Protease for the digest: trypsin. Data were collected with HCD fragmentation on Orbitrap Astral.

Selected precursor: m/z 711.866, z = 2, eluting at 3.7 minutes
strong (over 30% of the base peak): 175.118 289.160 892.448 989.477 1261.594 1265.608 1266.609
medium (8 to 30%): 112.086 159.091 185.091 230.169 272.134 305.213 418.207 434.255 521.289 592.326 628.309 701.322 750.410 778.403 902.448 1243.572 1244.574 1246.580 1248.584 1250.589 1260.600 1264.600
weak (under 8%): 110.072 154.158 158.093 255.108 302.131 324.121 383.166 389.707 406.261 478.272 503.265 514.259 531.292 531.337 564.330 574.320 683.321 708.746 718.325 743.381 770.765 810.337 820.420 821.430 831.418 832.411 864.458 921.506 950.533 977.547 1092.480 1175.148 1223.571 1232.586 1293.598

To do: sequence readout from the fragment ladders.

The precursor ion (m/z 711.866, charge 2+) has a neutral mass of 1421.717 Da.

From the C-terminus, the y series, with water plus one proton (19.018) as its origin:
y1 175.118: +156.100 = R
y2 289.160: +114.042 = N
y3 418.207: +129.047 = E
y4 531.292: +113.085 = L/I
y6 831.418: +300.126 = a gap that may be H + Y, or N + W (this step gives no order)
y7 902.448: +71.030 = A
y8 989.477: +87.029 = S
MH+ exceeds the last y ion by 433.25, corresponding to E with the terminal +304.21

b series, reading in from the N-terminus, initial value a proton (1.007):
b1 434.255: +433.248 = E with the terminal +304.21
b2 521.289: +87.034 = S
b3 592.326: +71.037 = A
b4 778.403: +186.077 = W
b5 892.448: +114.045 = N

(+304.21)-ESAWNLENR matches; calculated mass 1421.722 Da. Caveat: nothing in these steps tells L from I.

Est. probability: 99%
Peak annotations:
112.086,R-NH3 immonium
158.093,y1-NH3
159.091,W immonium
175.118,y1
272.134,y2-NH3
289.160,y2
305.213,intact tag
406.261,a1
418.207,y3
434.255,b1
514.259,y4-NH3
521.289,b2
531.292,y4
564.330,a3
574.320,b3-H2O
592.326,b3
628.309,y5-NH3
750.410,a4
778.403,b4
831.418,y6
864.458,a5
892.448,b5
902.448,y7
989.477,y8